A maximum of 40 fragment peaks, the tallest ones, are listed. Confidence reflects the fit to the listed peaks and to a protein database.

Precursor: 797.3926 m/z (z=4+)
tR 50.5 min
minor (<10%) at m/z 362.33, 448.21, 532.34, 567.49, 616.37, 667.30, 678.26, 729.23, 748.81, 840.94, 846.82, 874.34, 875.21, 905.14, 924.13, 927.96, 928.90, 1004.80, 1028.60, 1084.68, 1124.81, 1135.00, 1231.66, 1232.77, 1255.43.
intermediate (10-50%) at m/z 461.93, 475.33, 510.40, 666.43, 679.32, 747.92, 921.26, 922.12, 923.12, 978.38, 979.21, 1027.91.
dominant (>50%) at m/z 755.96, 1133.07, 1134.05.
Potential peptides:
#1 [iTRAQ8plex]-GIGM[Oxidation]NEPLVDC[Carbamidomethyl]EGYPRADVDLYQVR (99%)
PTMs: an iTRAQ 8-plex tag on the N-terminus, oxidation on M4 and carbamidomethylation on C11; Molecular formula: C130[13C]7H216N37[15N]O45S2; Calculated monoisotopic mass: 3185.5428 Da; Precursor error: -0.5 ppm; Matched intensity: 63%; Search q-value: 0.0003; Observed mass: 3185.541 Da; Residues whose order the peaks leave open: N5-E6, E12-G13, P15-D20, L21-R25
Fragment matches: b1 (362.33), b6^2+ (461.93), b2 (475.33), b7^2+ (510.40), b3 (532.34), y11^2+ (666.43), y5 (678.26), b4 (679.32), y12^2+ (747.92), y19^3+ (755.96), y14^2+ (840.94), b13^2+ (846.82), y15^2+ (921.26), b14^2+ (928.90), y16^2+ (978.38), y17^2+ (1027.91), y18^2+ (1084.68), y19^2+ (1133.07), b9 (1231.66), b9 iso1 (1232.77)

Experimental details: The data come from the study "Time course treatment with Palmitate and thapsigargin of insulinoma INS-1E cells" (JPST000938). The sample analysed here came from Rattus rattus. Recorded for this sample: material: INS-1E insulinoma cells; strain: INS-1E. Proteolysis: trypsin. Recorded with CID fragmentation (instrument: LTQ Orbitrap Velos). Fragment m/z values are accurate only to about 0.5.